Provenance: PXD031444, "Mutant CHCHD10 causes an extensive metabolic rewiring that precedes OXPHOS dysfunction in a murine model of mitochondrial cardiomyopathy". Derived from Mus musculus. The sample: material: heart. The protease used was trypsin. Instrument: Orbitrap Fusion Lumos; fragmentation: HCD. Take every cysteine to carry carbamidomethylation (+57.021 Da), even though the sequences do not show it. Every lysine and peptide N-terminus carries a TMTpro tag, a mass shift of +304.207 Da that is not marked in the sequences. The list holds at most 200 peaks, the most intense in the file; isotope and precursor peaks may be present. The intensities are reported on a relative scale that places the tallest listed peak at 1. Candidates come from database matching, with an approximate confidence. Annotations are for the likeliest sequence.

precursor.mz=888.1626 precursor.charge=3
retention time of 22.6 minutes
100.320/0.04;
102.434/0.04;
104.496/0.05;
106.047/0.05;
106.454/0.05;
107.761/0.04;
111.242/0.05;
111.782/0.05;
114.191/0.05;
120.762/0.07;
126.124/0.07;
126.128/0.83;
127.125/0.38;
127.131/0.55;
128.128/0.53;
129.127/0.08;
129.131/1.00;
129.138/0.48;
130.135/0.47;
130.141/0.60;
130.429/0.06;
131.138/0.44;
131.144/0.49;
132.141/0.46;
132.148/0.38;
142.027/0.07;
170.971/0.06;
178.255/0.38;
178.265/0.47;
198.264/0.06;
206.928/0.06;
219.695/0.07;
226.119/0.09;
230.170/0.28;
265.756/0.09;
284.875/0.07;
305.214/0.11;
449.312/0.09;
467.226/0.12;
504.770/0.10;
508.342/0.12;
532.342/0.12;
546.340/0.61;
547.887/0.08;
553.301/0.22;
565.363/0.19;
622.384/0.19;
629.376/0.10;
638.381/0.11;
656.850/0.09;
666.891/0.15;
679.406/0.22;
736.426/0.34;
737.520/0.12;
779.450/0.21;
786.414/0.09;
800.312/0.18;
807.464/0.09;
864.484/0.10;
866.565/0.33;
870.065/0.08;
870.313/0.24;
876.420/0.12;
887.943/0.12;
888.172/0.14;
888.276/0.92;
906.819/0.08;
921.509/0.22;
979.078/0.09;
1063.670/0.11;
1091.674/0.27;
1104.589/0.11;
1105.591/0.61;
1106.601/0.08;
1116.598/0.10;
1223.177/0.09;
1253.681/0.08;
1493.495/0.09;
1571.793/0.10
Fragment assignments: {"508.342": "y2", "565.363": "y3", "622.384": "y4", "679.406": "y5", "736.426": "y6", "807.464": "y7", "864.484": "y8", "921.509": "y9", "504.770": "y10 2+", "1105.591": "y11", "553.301": "y11 2+", "1571.793": "y16", "786.414": "y16 2+", "737.520": "b1", "866.565": "b2", "1091.674": "b4", "546.340": "b4 2+", "638.381": "b6 2+", "666.891": "b7 2+", "779.450": "b9 2+", "656.850": "y13-H2O 2+", "629.376": "b6-H2O 2+", "1063.670": "a4", "226.119": "PQ internal", "467.226": "PQPSG internal", "305.214": "intact tag", "126.124": "reporter ion", "126.128": "reporter ion", "127.125": "reporter ion", "127.131": "reporter ion", "128.128": "reporter ion", "129.127": "reporter ion", "129.131": "reporter ion", "129.138": "reporter ion", "130.135": "reporter ion", "130.141": "reporter ion", "131.138": "reporter ion", "131.144": "reporter ion", "132.141": "reporter ion", "132.148": "reporter ion", "1106.601": "y11 isotope"}
First choice: KEPQPSGPQPSGGAGGGGGK, 0.99
Modified residues: only the fixed ones; Formula: C96[13C]21H191N27[15N]6O36; Monoisotopic mass: 2661.4656 Da; Error: +0.1 ppm; Matched intensity: 71%; Bonds covered: 15 of 19; Organism: Mus musculus